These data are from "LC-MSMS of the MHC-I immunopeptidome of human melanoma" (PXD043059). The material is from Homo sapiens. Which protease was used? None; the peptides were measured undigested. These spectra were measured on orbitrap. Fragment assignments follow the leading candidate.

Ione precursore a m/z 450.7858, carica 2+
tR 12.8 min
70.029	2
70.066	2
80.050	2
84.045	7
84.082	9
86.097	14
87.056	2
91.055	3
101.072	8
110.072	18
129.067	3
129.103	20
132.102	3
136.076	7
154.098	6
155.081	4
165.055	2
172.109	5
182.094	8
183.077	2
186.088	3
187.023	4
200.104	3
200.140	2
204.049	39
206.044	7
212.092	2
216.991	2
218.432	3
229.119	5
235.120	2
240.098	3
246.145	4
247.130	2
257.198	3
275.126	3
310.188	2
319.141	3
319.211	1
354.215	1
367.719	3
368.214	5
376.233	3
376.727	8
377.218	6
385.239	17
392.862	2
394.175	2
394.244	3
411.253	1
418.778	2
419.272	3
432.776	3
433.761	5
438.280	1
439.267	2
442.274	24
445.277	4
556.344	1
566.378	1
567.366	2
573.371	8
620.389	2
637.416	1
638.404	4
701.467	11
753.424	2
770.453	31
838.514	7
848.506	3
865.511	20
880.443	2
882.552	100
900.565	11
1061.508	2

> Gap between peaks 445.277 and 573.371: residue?
Observed difference: 128.094. Matching residue: lysine (K). Residue mass: 128.095.

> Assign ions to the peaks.
y1 +L (132.102); y2 +N (246.145); y4 +KA (445.277); y5 +K (573.371); y6 +K (701.467); b2 +QA (200.104); b7++ (385.239); y2-NH3 (229.119); y5-NH3 (556.344); b2-H2O (182.094); b2-NH3 (183.077); b3-H2O (310.188); b4-H2O (438.280); b4-NH3 (439.267); b5-H2O (566.378); b5-NH3 (567.366); b6-H2O (637.416); b6-NH3 (638.404); b6-H2O++ (319.211); b7-H2O++ (376.233); b7-NH3++ (376.727); a1 (101.072); a2 (172.109); p-NH3++ (442.274); p (900.565); immonium Q-NH3 (84.045); immonium K-NH3 (84.082); immonium L/I (86.097); immonium N (87.056)

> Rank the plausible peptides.
QAKKKANL
Est. probability: 0.99

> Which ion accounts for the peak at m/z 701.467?
m/z 701.467, ion y6, the last 6 residues (KKKANL), charge 1+.

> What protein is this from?
26S proteasome regulatory subunit 6A (PSMC3, P17980), residues 428 to 435.